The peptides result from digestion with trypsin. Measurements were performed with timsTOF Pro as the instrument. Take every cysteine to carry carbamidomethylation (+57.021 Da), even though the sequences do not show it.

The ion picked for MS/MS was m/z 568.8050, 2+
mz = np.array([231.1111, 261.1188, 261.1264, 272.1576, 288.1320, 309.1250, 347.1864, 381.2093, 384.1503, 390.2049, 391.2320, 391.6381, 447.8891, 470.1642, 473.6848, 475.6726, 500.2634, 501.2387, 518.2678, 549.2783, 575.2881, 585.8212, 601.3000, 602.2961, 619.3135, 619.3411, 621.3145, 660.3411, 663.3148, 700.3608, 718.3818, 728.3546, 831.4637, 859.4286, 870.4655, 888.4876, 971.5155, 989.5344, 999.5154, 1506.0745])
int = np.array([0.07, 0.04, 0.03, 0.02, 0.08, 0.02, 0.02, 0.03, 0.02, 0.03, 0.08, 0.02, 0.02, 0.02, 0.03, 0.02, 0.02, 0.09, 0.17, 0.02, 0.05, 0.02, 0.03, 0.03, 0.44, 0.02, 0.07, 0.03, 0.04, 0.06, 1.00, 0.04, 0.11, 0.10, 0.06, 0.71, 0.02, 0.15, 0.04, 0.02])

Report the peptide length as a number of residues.
11 amino acid residues.

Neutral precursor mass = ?
In daltons, 1135.595, from (m/z − 1.00728) × 2.

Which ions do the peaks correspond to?
390.2049 -> y4, 518.2678 -> y5 +Q, 619.3135 -> y6 +T, 718.3818 -> y7 +V, 831.4637 -> y8 +I, 888.4876 -> y9 +G, 989.5344 -> y10 +T, 619.3411 -> b6, 501.2387 -> y5-NH3, 601.3000 -> y6-H2O, 971.5155 -> y10-H2O, 231.1111 -> b2-H2O, 288.1320 -> b3-H2O, 272.1576 -> internal-TGI

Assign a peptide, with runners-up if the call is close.
FTGIVTQGASR
ID confidence: confident, 99%